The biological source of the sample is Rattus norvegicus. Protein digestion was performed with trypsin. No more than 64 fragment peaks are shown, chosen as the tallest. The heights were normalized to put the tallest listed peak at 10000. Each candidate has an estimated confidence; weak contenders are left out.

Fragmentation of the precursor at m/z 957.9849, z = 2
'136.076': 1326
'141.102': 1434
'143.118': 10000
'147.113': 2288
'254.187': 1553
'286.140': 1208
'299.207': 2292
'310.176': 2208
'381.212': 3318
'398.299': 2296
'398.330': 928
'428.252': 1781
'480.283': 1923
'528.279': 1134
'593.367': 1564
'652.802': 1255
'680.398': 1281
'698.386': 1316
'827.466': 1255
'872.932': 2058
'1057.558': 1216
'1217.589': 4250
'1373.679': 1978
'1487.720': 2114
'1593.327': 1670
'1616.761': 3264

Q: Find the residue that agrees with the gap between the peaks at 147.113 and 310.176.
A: Spacing 163.063 -> tyrosine (Y), residue mass 163.063.

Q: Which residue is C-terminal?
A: K, lysine.

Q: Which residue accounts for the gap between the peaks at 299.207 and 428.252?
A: That is a gap of 129.045, so it matches glutamate (E) (residue mass 129.043).

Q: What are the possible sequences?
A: {"(cam)-IKENGVC(cam)TEFSLVAYK": "probable, 90%"}

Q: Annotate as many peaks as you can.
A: 143.118: a1; 1217.589: y10; 381.212: y3; 1616.761: y14; 299.207: b2; 147.113: y1; 310.176: y2; 1487.720: y13; 872.932: y15 2+; 1373.679: y12; 480.283: y4; 428.252: b3; 593.367: y5; 136.076: immonium Y; 698.386: b6; 680.398: y6; 652.802: b11-H2O 2+; 827.466: y7; 1057.558: y9

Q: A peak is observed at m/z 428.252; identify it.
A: m/z: 428.252 | Ion: b3 | Description: the first 3 residues (IKE), charge 1+